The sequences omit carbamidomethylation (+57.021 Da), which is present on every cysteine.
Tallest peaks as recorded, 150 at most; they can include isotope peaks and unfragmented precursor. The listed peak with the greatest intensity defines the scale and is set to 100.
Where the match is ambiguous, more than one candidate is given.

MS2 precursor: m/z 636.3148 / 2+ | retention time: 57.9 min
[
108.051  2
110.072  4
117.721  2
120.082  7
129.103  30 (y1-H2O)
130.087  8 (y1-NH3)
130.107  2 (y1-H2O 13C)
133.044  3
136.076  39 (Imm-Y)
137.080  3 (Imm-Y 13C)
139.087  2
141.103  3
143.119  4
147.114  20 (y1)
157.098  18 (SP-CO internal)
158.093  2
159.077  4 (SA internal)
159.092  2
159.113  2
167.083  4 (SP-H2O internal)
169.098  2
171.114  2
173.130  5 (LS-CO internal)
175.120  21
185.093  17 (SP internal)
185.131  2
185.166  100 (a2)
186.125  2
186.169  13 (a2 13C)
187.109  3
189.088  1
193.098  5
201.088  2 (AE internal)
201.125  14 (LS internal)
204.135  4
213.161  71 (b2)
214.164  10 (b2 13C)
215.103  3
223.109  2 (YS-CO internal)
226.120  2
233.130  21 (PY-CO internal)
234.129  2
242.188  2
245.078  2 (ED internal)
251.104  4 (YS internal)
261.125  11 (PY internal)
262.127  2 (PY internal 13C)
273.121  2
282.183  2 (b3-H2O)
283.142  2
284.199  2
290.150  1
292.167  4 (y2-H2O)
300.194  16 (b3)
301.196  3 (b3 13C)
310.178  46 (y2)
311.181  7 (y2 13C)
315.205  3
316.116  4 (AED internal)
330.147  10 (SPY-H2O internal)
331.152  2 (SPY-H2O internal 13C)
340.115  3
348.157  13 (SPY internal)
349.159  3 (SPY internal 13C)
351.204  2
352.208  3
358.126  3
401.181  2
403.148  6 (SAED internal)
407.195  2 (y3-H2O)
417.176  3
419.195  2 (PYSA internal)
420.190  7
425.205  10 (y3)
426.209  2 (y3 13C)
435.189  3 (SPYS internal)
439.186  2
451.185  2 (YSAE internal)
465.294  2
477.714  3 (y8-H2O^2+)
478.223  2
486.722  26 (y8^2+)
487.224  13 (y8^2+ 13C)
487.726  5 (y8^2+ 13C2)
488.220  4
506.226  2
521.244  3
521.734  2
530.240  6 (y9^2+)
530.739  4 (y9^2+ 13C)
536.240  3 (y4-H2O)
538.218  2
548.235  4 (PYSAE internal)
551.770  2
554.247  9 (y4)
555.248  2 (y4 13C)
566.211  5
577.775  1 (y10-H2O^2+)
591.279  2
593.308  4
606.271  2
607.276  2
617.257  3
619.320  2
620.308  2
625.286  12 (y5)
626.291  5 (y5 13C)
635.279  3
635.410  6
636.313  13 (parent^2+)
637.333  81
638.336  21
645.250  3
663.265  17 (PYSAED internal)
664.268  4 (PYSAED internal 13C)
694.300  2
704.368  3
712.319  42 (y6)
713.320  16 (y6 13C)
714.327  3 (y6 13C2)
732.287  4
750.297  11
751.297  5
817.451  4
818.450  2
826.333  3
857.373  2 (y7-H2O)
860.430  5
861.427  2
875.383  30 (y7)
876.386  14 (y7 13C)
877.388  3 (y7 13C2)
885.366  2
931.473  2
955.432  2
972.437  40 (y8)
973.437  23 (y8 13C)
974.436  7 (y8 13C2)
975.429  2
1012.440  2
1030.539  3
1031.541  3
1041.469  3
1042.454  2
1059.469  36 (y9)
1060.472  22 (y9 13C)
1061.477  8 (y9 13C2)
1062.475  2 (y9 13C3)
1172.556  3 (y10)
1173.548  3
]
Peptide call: VLSPYSAEDYK
Match probability: 99%
Next best: none
Chemical formula: C58H86N12O20
Calculated mass: 1270.6081 Da
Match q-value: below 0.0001
Protein: Pyruvate dehydrogenase E1 component subunit beta (PDB1, Q5A5V6)
Position in protein: 193-203
Order not shown by the fragments: none

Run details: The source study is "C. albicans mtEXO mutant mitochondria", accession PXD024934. The sample was taken from Candida albicans. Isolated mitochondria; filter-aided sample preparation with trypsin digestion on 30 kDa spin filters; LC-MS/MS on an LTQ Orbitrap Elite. Enzyme: trypsin. Instrument: LTQ Orbitrap Elite; fragmentation: HCD.